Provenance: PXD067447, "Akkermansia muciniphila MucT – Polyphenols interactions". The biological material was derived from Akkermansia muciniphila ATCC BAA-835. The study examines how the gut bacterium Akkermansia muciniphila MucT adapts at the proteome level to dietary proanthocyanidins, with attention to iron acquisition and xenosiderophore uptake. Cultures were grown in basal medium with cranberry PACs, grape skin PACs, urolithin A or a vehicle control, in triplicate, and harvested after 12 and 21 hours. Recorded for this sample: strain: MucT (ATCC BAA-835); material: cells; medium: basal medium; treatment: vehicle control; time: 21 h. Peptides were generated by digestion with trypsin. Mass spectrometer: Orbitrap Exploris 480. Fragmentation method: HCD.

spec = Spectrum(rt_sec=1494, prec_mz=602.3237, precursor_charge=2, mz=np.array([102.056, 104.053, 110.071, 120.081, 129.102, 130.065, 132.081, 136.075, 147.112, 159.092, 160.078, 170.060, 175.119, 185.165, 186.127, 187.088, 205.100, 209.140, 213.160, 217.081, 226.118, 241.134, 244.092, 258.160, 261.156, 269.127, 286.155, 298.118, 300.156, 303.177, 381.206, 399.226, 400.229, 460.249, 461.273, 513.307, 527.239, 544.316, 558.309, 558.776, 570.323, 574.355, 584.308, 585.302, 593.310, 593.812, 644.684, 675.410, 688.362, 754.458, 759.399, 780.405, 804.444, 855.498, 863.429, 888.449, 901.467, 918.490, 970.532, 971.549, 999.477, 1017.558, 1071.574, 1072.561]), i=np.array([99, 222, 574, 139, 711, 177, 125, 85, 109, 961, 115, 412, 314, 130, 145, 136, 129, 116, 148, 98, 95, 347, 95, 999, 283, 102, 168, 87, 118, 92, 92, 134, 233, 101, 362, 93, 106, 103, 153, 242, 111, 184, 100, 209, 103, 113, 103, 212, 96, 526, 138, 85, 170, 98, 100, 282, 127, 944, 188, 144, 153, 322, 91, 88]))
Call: WVNETISINK (secure)
Chemical formula: C54H86N14O17
Theoretical neutral mass: 1202.6295 Da
Precursor mass error: +2.7 ppm
Backbone bonds with an ion: 8 of 9
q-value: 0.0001
From protein: Flavodoxin-like domain-containing protein (Amuc_1804, B2UN11)
Protein positions: 169-178
Organism: Akkermansia muciniphila
Identified fragments: 258.160 [a2]; 159.092 [immonium W]; 918.490 [y8]; 129.102 [y1-H2O]; 461.273 [y4]; 1017.558 [y9]; 261.156 [y2]; 675.410 [y6]; 574.355 [y5]; 804.444 [y7]; 286.155 [b2]; 901.467 [y8-NH3]; 593.812 [prec-NH3^2]; 147.112 [y1]; 593.310 [prec-H2O^2]; 102.056 [immonium E]
Likely interfering peptide: WQEALDAVDR/2 at m/z 601.79, with 175.119 [y1]; 460.249 [y4]; 688.362 [y6]; 759.399 [y7]; 888.449 [y8]